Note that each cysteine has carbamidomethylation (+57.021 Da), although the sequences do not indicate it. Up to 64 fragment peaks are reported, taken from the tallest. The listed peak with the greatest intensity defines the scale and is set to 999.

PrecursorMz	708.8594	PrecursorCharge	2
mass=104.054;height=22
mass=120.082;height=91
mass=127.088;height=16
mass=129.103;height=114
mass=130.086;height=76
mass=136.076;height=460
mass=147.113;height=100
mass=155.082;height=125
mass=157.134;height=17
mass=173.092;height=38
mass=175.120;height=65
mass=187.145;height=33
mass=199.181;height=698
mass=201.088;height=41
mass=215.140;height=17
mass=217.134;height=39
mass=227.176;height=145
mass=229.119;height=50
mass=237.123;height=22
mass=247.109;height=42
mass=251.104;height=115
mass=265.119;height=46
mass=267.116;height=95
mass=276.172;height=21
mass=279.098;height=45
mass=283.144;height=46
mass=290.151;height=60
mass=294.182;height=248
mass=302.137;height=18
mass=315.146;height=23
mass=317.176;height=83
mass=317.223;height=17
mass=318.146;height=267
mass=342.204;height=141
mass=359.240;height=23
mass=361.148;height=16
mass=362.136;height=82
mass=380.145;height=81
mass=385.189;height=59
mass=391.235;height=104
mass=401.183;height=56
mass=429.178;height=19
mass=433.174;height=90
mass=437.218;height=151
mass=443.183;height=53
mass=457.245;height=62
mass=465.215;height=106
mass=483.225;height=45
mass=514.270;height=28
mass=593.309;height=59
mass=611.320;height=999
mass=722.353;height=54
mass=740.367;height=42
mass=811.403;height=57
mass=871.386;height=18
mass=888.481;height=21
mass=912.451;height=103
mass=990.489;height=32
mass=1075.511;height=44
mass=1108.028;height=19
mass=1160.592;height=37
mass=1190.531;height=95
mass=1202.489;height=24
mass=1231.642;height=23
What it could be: {"IIDYTAEPGYFK": "99%"}
Elemental formula: C68H97N13O20
Calculated monoisotopic mass: 1415.6973 Da
Error: +4.9 ppm
Share of listed intensity explained: 77%
Measured neutral mass: 1415.704 Da
Order not shown by the fragments: none
Peak identities:
imm(F) 120.082
int PG-CO 127.088
y1-H2O 129.103
y1-NH3 130.086
imm(Y) 136.076
y1 147.113
int PG 155.082
int TA 173.092
a2 199.181
int AE 201.088
b2 227.176
int ID 229.119
int YT-CO 237.123
int YT-H2O 247.109
int DY-CO 251.104
int YT 265.119
y2-H2O 276.172
int DY 279.098
y2 294.182
int TAE 302.137
int PGY 318.146
b3 342.204
int DYT-H2O 362.136
int DYT 380.145
y3 457.245
int PGYF 465.215
y4 514.270
y5 611.320
y6-H2O 722.353
y6 740.367
y7 811.403
y8 912.451
y9 1075.511
y10 1190.531

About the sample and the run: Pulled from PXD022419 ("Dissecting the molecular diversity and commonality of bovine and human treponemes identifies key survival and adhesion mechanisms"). The sample: organism: Treponema sp. T19; material: cell pellet. The enzyme used for digestion was trypsin. Spectra were acquired on Q Exactive.